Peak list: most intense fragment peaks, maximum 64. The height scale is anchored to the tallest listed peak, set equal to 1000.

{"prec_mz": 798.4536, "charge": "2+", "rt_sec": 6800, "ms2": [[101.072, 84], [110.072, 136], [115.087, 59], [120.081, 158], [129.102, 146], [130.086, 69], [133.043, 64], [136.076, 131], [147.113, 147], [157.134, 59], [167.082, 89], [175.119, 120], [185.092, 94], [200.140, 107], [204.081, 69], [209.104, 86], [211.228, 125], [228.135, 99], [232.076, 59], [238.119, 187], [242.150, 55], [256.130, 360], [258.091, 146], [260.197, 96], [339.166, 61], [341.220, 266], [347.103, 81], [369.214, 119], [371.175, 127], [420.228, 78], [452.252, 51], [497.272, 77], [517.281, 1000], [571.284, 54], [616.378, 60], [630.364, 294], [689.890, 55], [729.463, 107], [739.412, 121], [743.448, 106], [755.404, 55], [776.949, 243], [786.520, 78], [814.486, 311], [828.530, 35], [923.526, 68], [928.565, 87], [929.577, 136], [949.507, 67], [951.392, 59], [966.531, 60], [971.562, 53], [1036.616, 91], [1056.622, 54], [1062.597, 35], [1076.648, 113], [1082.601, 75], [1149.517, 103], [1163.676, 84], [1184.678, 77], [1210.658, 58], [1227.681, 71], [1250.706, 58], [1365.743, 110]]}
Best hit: PSAIQQR(+0.98)AILPC(+57.02)IK
P(correct): 0.50
Competing matches: PSAIQQ(+0.98)RAILPC(+57.02)IK [0.25]; PSAIQQ(+0.98)RAIIPC(+57.02)IK [0.25]
Neutral mass: 1594.893 Da
Explained peaks for the first candidate:
imm Q	101.072
y1-H2O	129.102
y1-NH3	130.086
imm C(cam)	133.043
y1	147.113
b2-H2O	167.082
b2	185.092
a3	228.135
b3-H2O	238.119
int(IQ)	242.150
b3	256.130
int(PC(+57.02))	258.091
y2	260.197
a4	341.220
b4	369.214
int(LPC(+57.02))	371.175
y3	420.228
b5	497.272
y4	517.281
y5	630.364
y6	743.448
y7	814.486
b9-NH3	949.507
b9	966.531
y8	971.562
b10-NH3	1062.597
y9-NH3	1082.601
y10-NH3	1210.658
y10	1227.681

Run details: This one is from Homo sapiens. The sample: material: stimulated saliva; extract: LysC and trypsin digest; method: nano-LC C18 reversed phase, Q Exactive HF, top12 DDA HCD. The proteins were cleaved with trypsin. The peptide ions were fragmented by HCD.